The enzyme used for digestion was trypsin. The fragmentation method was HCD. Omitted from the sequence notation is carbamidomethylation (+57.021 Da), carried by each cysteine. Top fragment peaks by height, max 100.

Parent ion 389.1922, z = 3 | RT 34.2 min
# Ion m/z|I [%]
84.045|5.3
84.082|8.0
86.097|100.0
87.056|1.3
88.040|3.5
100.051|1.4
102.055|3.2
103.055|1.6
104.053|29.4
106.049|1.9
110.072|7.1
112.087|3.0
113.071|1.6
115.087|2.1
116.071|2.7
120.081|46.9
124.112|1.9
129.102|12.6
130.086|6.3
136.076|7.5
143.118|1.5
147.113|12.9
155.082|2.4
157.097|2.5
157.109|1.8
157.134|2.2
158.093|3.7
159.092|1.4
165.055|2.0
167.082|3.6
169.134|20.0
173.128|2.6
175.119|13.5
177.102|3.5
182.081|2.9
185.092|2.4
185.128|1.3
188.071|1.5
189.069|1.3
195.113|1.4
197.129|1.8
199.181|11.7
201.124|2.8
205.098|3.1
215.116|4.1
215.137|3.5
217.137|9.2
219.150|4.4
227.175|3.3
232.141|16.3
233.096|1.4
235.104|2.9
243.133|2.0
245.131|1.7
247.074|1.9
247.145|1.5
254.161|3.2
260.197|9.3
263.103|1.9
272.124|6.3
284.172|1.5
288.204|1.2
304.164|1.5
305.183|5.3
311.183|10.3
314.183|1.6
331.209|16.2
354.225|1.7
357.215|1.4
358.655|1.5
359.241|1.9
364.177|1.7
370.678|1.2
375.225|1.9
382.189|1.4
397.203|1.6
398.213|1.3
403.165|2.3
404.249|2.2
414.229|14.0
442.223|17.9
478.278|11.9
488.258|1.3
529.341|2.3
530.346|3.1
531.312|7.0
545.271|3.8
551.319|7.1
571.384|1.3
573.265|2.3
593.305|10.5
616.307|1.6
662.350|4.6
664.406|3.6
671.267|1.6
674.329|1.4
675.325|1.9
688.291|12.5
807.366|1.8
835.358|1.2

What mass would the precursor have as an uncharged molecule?
Take the m/z, subtract 1.00728, multiply what remains by 3, and you get 1164.555 Da.

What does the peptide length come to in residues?
Length: 10 residues.

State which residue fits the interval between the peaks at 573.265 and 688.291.
They sit 115.026 apart, and that matches aspartate (D) (residue mass 115.027).

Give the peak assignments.
imm F: 120.081
imm M: 104.053
b4: 442.223
y2: 232.141
y3: 331.209
a4: 414.229
y1: 175.119
b6: 688.291
y4: 478.278
y5: 593.305
b3: 311.183
y2-NH3: 215.116
a5: 545.271
y1-NH3: 158.093
imm D: 88.040
b2: 254.161
imm R-NH3: 112.087
b5: 573.265
a7: 807.366
y1-H2O: 157.109
y3-NH3: 314.183
b6-NH3: 671.267
int(FVG): 304.164
b7: 835.358

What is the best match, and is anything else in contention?
RPGMMDFVGR
Confidence: high

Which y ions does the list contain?
y1, y2, y3, y4 and y5.

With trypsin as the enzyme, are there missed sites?
Missed cleavages: none.

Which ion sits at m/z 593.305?
m/z 593.305 corresponds to y5, i.e. the last 5 residues (DFVGR), charge 1+.

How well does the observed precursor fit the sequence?
Since the calculated m/z is 389.1917, the error works out to +1.3 ppm.